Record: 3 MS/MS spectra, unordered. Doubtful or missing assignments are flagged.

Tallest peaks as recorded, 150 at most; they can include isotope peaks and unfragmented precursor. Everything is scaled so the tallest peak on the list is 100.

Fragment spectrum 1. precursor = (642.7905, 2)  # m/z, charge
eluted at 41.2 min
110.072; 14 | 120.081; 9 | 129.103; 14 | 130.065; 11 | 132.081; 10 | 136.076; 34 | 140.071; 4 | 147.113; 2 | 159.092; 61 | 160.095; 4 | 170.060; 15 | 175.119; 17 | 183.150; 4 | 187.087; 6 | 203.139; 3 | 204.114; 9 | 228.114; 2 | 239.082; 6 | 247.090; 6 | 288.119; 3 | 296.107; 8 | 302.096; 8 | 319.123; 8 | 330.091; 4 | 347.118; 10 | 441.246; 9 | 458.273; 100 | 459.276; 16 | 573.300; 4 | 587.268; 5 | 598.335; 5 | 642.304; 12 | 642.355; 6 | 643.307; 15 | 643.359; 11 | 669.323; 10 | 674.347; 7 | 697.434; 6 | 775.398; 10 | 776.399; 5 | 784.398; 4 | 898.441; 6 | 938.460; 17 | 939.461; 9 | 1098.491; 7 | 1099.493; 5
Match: WC(cam)YTTDPSVR [firm, 99%]
Chemical formula: C56H81N15O18S | Calculated mass: 1283.5605 Da | Protein's organism: Equus caballus
Peak annotations:
136.08,Imm-Y
159.09,Imm-W
160.10,Imm-W M+1
175.12,y1+
319.12,a2+
347.12,b2+
441.25,y4-NH3+
458.27,y4+
459.28,y4+ M+1
573.30,y5+
674.35,y6+
775.40,y7+
776.40,y7+ M+1
938.46,y8+
939.46,y8+ M+1
1098.49,y9+
1099.49,y9+ M+1

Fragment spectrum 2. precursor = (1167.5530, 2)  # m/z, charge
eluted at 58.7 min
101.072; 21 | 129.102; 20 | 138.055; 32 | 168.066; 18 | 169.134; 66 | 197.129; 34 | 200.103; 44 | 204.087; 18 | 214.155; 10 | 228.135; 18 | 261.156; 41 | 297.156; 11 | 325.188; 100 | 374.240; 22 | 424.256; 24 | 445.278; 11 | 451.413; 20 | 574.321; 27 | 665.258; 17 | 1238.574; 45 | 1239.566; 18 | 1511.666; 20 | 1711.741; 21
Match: AQPVQVAEGSEPDSFW(diox)EALGGK [speculative, 35%]
Peak annotations:
101.07,Imm-Q
129.10,y1-H2O+
200.10,b2+
228.14,int(LGG)
261.16,y3+
297.16,b3+
325.19,int(QPV)
374.24,y4+
424.26,int(PVQV)
445.28,y5+
574.32,y6+
665.26,int(PDSFW(diox))
1238.57,y11+
1511.67,y14+
1711.74,y16+

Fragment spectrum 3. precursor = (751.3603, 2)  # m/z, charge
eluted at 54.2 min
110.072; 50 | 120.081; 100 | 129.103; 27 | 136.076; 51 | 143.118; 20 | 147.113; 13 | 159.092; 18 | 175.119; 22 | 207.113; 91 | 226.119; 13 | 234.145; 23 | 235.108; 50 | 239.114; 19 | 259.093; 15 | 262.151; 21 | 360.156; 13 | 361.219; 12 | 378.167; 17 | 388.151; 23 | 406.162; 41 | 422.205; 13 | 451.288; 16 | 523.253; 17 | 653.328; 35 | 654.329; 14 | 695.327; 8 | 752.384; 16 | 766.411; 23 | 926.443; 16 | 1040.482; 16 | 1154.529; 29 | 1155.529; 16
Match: SFLNNC(cam)IYEVSR [firm, 99%]
Chemical formula: C65H100N18O21S | Calculated mass: 1500.7031 Da | Protein's organism: Equus caballus
Peak annotations:
120.08,Imm-F
136.08,Imm-Y
175.12,y1+
207.11,a2+
235.11,b2+
262.15,y2+
361.22,y3+
653.33,y5+
654.33,y5+ M+1
766.41,y6+
926.44,y7+
1040.48,y8+
1154.53,y9+
1155.53,y9+ M+1

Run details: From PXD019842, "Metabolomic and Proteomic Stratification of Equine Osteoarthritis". The biological source of the sample is Equus caballus. Conditions of this sample: material: synovial fluid; extract: ProteoMiner depleted. Enzyme used for proteolysis: trypsin. These spectra were measured on Q Exactive.